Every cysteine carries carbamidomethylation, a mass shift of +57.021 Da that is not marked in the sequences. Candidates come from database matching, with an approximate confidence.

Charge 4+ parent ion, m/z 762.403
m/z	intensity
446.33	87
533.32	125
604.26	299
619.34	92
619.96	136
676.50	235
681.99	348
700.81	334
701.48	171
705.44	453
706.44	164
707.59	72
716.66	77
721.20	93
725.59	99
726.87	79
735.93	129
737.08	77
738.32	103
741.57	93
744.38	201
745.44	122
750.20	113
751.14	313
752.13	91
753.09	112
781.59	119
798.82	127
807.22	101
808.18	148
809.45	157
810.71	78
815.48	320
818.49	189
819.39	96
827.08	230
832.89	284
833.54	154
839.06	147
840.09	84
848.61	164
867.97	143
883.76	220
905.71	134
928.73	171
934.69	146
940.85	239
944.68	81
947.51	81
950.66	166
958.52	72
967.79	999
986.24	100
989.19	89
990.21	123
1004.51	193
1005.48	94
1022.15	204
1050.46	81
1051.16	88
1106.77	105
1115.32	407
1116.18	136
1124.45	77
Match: INQELEHFLINPFGLNYGEITASSLVK (99%)
Chemical formula: C140H216N34O42
Theoretical neutral mass: 3045.5811 Da
Bonds covered: 13 of 26
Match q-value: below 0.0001
Peaks accounted for: 705.44: y7, 1115.32: b19^2, 604.26: y6, 940.85: b16^2 or y25^3, 676.50: b11^2, 827.08: b14^2, 883.76: b15^2, 1022.15: b17^2, 1004.51: y10, 818.49: y8, 848.61: y16^2, 706.44: y7 iso1, 905.71: y17^2, 533.32: y5, 819.39: y8 iso1, 1005.48: y10 iso1, 619.34: b10^2, 446.33: y4, 947.51: y9, 1050.46: b18^2, 726.87: y14^2, 1124.45: b9

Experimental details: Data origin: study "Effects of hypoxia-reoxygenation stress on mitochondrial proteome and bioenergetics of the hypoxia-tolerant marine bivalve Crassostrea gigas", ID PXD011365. Species of origin: Magallana gigas. Recorded for this sample: material: gill mitochondria; extract: phosphoprotein-enriched mitochondrial proteins. The protein sample was treated with trypsin for digestion. Method used for fragmentation: CID. Fragment tolerance: 0.5 m/z.